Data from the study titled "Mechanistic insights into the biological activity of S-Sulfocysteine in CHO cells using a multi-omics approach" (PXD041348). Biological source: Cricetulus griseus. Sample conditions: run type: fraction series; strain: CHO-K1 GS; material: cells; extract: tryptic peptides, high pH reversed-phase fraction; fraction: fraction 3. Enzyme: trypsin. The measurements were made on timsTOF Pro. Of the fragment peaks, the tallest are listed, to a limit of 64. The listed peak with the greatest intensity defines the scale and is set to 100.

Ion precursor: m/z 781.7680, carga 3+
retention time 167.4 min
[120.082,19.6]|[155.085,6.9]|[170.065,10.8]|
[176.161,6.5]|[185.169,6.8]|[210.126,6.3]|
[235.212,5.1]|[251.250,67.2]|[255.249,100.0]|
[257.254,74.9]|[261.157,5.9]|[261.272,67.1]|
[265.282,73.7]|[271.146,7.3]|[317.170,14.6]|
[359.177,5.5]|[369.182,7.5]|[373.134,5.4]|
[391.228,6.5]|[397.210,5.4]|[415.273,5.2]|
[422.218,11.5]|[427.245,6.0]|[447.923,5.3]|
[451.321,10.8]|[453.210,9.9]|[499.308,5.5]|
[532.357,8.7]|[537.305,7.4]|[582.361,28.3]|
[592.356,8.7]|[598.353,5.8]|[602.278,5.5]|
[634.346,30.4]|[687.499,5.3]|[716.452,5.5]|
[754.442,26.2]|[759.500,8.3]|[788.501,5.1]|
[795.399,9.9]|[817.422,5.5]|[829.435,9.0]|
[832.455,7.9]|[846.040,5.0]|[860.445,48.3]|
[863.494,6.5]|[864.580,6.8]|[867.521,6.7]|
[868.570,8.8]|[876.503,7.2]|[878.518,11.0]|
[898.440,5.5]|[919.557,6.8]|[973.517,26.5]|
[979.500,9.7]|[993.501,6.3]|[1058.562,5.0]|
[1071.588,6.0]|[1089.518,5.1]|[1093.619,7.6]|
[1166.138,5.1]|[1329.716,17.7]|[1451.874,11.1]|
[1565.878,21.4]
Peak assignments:
451.32,y1
582.36,y2
754.44,y4
867.52,y5
634.35,b3
860.45,b5
973.52,b6
1329.72,b9
120.08,F immonium
Ranked matches:
* [TMTpro]-NQSPEIVQEFLTAMK[TMTpro] (prob. 0.99)
Modified residues: a TMTpro tag on the N-terminus and a TMTpro tag on K15; Monoisotopic mass: 2342.2801 Da; Share of listed intensity explained: 22%; Bond coverage: 8 of 14; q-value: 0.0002; Precursor neutral mass: 2342.282 Da